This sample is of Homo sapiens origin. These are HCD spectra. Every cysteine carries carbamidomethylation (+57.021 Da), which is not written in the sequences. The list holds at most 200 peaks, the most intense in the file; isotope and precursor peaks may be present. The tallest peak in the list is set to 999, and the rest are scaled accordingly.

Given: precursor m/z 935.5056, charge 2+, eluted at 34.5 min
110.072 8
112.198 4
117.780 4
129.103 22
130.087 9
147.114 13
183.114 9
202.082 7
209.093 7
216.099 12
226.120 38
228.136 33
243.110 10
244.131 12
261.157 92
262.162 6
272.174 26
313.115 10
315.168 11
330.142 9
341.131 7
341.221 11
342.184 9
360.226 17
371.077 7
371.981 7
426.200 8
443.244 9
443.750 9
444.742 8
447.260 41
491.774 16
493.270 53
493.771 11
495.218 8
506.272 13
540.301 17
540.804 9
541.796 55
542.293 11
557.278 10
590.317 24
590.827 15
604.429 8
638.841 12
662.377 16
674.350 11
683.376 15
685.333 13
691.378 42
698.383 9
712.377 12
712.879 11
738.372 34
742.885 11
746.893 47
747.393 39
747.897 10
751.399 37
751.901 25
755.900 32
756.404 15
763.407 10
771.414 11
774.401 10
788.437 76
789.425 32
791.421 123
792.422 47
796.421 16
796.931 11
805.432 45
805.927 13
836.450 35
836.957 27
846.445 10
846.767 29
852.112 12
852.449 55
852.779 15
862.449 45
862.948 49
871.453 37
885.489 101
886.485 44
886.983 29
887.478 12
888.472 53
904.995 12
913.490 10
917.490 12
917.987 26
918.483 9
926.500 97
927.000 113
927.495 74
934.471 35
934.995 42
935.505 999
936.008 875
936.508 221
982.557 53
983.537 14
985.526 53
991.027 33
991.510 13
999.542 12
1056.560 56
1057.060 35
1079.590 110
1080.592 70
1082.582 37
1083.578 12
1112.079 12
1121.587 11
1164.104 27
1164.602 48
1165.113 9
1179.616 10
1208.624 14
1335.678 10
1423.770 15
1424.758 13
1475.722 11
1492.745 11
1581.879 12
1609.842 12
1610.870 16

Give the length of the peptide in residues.
17 residues long.

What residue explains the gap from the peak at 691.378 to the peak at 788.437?
The residue mass of proline (P) is 97.053, which matches the gap of 97.059.

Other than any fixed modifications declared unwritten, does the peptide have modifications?
No modification to report.

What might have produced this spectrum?
PTGIHREPPPPPFSVNK
Probability correct: 99%
Competing matches: n/a

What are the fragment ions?
110.072 is H immonium, 129.103 is y1-H2O+, 130.087 is y1-NH3+, 147.114 is y1+, 228.136 is a3+, 244.131 is y2-NH3+, 261.157 is y2+, 262.162 is y2+ isotope, 342.184 is internal PPF, 360.226 is y3+, 443.244 is y8++, 443.750 is y8++ isotope, 444.742 is b8++, 447.260 is y4+, 491.774 is y9++, 493.270 is b9++, 493.771 is b9++ isotope, 506.272 is b5+, 540.301 is y10++, 540.804 is y10++ isotope, 541.796 is b10++, 542.293 is b10++ isotope, 590.317 is b11++, 638.841 is b12++, 662.377 is b6+, 674.350 is y6-NH3+, 691.378 is y6+, 712.377 is b13++, 712.879 is b13++ isotope, 742.885 is y13-NH3++, 746.893 is b14-H2O++, 747.393 is b14-H2O++ isotope, 747.897 is b14-H2O++ 2nd isotope, 751.399 is y13++, 751.901 is y13++ isotope, 755.900 is b14++, 756.404 is b14++ isotope, 771.414 is y7-NH3+, 774.401 is b7-NH3+, 788.437 is y7+, 791.421 is b7+, 792.422 is b7+ isotope, 796.421 is b15-H2O++, 805.432 is b15++, 805.927 is b15++ isotope, 836.450 is y15++, 836.957 is y15++ isotope, 862.449 is b16++, 862.948 is b16++ isotope, 871.453 is b8-NH3+, 885.489 is y8+, 886.485 is y8+ isotope, 888.472 is b8+, 926.500 is prec-H2O++, 927.000 is prec-H2O++ isotope, 927.495 is prec-H2O++ 2nd isotope, 935.505 is prec++, 936.008 is prec++ isotope, 936.508 is prec++ 2nd isotope, 982.557 is y9+, 985.526 is b9+, 1079.590 is y10+, 1080.592 is y10+ isotope, 1082.582 is b10+, 1083.578 is b10+ isotope, 1179.616 is b11+, 1208.624 is y11+, 1423.770 is b13+, 1492.745 is b14-H2O+, 1609.842 is b15+